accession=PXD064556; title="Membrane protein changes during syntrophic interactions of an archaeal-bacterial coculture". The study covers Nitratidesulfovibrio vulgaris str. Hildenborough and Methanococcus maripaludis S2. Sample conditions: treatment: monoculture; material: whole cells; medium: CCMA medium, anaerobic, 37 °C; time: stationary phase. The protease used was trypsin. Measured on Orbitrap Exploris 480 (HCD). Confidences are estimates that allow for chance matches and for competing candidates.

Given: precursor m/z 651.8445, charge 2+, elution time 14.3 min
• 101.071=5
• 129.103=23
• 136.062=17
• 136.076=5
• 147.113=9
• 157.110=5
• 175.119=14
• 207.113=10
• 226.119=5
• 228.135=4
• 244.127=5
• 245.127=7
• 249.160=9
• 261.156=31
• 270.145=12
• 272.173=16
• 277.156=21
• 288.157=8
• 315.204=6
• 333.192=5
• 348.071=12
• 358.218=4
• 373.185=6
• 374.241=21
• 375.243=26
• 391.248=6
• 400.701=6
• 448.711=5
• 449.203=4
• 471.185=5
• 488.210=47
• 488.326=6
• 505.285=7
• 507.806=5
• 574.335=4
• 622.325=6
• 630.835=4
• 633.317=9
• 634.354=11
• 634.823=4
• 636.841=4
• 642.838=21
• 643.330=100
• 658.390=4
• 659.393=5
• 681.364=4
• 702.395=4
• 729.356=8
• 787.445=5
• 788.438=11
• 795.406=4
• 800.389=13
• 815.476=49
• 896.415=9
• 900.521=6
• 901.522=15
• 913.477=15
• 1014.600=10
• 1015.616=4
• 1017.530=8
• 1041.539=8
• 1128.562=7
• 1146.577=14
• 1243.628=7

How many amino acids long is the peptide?
11 residues.

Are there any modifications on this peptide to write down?
Nope.

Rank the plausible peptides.
1. RESDLQALQSR (high, 99%)

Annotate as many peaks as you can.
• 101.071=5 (Imm-Q)
• 129.103=23 (?)
• 136.062=17 (?)
• 136.076=5 (?)
• 147.113=9 (?)
• 157.110=5 (y1-H2O)
• 175.119=14 (y1)
• 207.113=10 (?)
• 226.119=5 (?)
• 228.135=4 (?)
• 244.127=5 (?)
• 245.127=7 (y2-NH3)
• 249.160=9 (?)
• 261.156=31 (?)
• 270.145=12 (?)
• 272.173=16 (?)
• 277.156=21 (?)
• 288.157=8 (?)
• 315.204=6 (?)
• 333.192=5 (?)
• 348.071=12 (?)
• 358.218=4 (?)
• 373.185=6 (b3)
• 374.241=21 (?)
• 375.243=26 (?)
• 391.248=6 (?)
• 400.701=6 (b7²⁺)
• 448.711=5 (?)
• 449.203=4 (?)
• 471.185=5 (b4-NH3)
• 488.210=47 (b4)
• 488.326=6 (?)
• 505.285=7 (?)
• 507.806=5 (?)
• 574.335=4 (y5)
• 622.325=6 (?)
• 630.835=4 (?)
• 633.317=9 (?)
• 634.354=11 (?)
• 634.823=4 (?)
• 636.841=4 (?)
• 642.838=21 (parent-H2O²⁺)
• 643.330=100 (parent-NH3²⁺)
• 658.390=4 (?)
• 659.393=5 (?)
• 681.364=4 (?)
• 702.395=4 (y6)
• 729.356=8 (b6)
• 787.445=5 (?)
• 788.438=11 (?)
• 795.406=4 (?)
• 800.389=13 (b7)
• 815.476=49 (y7)
• 896.415=9 (?)
• 900.521=6 (?)
• 901.522=15 (?)
• 913.477=15 (b8)
• 1014.600=10 (?)
• 1015.616=4 (?)
• 1017.530=8 (y9)
• 1041.539=8 (b9)
• 1128.562=7 (b10)
• 1146.577=14 (y10)
• 1243.628=7 (?)

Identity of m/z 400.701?
The peak at m/z 400.701 belongs to b7²⁺, i.e. the first 7 residues (RESDLQA), charge 2+.

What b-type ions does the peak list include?
b3, b4, b6, b7, b8, b9 and b10.

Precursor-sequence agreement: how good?
The mass error is +4.3 ppm, as the calculated m/z is 651.8417.